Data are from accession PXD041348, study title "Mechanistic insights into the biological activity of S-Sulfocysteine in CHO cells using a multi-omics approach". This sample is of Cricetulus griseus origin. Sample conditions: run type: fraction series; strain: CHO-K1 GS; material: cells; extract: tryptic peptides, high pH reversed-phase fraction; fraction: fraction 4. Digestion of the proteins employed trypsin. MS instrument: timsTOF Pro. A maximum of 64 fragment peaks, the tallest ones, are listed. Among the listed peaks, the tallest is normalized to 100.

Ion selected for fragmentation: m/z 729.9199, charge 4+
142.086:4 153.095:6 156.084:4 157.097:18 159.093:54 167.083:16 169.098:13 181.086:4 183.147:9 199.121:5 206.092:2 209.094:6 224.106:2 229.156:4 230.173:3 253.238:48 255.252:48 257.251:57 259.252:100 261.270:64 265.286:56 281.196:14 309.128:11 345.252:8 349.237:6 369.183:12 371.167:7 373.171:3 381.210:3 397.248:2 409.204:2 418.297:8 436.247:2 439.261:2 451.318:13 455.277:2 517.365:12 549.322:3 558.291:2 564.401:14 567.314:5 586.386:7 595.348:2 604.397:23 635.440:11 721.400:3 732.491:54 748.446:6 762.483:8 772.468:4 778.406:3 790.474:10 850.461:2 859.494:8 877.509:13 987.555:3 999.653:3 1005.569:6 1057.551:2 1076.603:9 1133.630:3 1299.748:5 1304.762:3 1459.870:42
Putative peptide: [+304.2071]-IVSWSQAGVEPSIMGAGPIPAIK[+304.2071] 99%
Elemental formula: C121[13C]14H220N28[15N]4O36S
Calculated monoisotopic mass: 2915.6440 Da
Mass error: +2.2 ppm
Explained intensity: 30%
Bonds covered: 13 of 22
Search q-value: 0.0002
From protein: Acetyl-CoA acetyltransferase, cytosolic (LOC100760000, G3HGP4)
Residues: 280-302
Stretches of unproven order: V9-A16, G17-I19
Labelled peaks: 159.09 = W immonium | 418.30 = b1 | 451.32 = y1 | 517.37 = b2 | 564.40 = y2 | 586.39 = b3-H2O | 604.40 = b3 | 635.44 = y3 | 732.49 = y4 | 762.48 = a4 | 772.47 = b4-H2O | 790.47 = b4 | 859.49 = b5-H2O | 877.51 = b5 | 987.56 = b6-H2O | 999.65 = y7 | 1005.57 = b6 | 1076.60 = b7 | 1133.63 = b8